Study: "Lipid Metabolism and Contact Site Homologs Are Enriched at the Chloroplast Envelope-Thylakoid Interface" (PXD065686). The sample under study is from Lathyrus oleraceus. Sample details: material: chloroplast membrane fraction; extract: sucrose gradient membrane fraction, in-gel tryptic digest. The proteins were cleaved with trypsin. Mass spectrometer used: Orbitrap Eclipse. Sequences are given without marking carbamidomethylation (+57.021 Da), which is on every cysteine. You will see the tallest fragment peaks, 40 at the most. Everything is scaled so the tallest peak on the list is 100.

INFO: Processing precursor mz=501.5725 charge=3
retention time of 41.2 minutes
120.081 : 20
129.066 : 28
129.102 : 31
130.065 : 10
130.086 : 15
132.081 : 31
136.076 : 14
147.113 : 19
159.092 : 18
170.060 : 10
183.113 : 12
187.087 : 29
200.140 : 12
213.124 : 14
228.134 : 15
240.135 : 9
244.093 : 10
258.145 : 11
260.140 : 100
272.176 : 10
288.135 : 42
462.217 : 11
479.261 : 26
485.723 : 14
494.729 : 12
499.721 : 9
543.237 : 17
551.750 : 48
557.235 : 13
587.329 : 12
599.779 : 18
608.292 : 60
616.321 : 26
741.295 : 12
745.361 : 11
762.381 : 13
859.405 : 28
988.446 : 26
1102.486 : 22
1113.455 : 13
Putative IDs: {"TWLNENEHGFQK": "near certain, 99%"}
Modified residues: none
Precursor mass error: +0.5 ppm
Bond coverage: 8 of 11
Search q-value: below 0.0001
Taxon: Pisum sativum
Observed mass: 1501.696 Da
Order taken from the database: T1-W2, G9-Q11
Fragment ions: 260.14 a2; 608.29 y10^2; 551.75 y9^2; 288.14 b2; 129.10 y1-H2O; 859.41 y7; 988.45 y8; 616.32 y5; 479.26 y4; 1102.49 y9; 120.08 immonium F; 147.11 y1; 159.09 immonium W; 599.78 y10-NH3^2; 543.24 y9-NH3^2; 228.13 internal-LN; 130.09 y1-NH3; 485.72 y8-H2O^2; 494.73 y8^2; 200.14 internal-LN-CO; 745.36 y6; 258.15 y2-NH3; 244.09 internal-NE; 240.14 y4^2